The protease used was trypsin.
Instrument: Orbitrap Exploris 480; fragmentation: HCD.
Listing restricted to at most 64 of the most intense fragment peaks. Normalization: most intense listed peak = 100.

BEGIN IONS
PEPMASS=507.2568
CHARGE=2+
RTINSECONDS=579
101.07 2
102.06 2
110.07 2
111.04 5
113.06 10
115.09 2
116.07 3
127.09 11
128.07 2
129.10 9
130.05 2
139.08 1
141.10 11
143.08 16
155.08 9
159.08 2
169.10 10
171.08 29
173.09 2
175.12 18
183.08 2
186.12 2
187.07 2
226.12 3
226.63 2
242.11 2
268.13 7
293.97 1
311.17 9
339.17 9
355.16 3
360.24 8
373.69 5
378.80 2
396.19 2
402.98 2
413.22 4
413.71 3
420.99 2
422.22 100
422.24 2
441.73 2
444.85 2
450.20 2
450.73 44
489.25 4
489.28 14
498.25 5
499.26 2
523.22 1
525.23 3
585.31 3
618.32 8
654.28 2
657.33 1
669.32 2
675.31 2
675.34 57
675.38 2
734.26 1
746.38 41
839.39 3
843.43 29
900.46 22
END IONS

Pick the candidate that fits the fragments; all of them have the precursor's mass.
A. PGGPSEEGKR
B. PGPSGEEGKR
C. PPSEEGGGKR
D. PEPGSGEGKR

Best fit: B
The b and y ion matches total 9 for A, 11 for B, 4 for C and 6 for D.

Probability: 99%
Peak assignments: imm E = 102.06 | a(2) = 127.09 | b(2) = 155.08 | y(1) = 175.12 | int GPS = 242.11 | a(4) = 311.17 | b(4) = 339.17 | y(3) = 360.24 | b(5) = 396.19 | y(4) = 489.28 | p-18^2 = 498.25 | b(6) = 525.23 | y(5) = 618.32 | b(7) = 654.28 | y(6)-18 = 657.33 | y(6) = 675.34 | b(9) = 839.39